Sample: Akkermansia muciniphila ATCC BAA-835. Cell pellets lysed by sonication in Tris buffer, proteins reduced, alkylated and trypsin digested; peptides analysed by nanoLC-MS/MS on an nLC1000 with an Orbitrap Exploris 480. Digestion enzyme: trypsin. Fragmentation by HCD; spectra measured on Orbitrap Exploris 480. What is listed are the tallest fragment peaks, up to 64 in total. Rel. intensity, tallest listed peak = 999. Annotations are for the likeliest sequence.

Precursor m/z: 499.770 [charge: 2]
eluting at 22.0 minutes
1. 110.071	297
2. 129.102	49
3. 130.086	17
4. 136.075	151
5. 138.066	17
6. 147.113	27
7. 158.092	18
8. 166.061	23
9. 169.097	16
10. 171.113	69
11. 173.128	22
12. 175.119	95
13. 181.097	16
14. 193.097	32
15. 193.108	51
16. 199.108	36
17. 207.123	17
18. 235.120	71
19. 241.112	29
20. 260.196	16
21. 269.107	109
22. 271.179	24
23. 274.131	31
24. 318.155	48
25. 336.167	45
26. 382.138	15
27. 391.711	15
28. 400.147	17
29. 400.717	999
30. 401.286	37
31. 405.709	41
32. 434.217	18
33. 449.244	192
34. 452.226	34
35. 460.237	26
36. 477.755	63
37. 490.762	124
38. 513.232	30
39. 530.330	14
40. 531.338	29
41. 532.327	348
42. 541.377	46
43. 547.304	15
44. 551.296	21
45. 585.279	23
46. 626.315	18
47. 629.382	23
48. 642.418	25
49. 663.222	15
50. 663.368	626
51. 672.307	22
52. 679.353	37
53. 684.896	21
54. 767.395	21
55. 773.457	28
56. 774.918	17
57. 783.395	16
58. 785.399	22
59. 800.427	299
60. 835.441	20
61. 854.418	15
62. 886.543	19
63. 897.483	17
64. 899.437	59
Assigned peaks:
110.071 immonium H
158.092 y1-17
171.113 a2
175.119 y1
181.097 b2-18
199.108 b2
207.123 int. PH-28
235.120 int. PH
241.112 int. HM-28
269.107 int. HM
271.179 y2-17
318.155 b3-18
336.167 b3
400.147 int. HMM
400.717 y6^2
401.286 y3
449.244 y7^2
490.762 precursor-18^2
513.232 int. HMML
532.327 y4
663.368 y5
783.395 y6-17
800.427 y6
897.483 y7
Suggested sequence: TPHMMLLR
How sure: 99%
Theoretical neutral mass: 997.5201 Da; Intensity explained: 75%; Protein match: Methylmalonyl-CoA carboxytransferase (Amuc_2034, B2UP73); Residues: 76-83; Protein's organism: Akkermansia muciniphila; Precursor neutral mass: 997.525 Da; Residues whose order the peaks leave open: none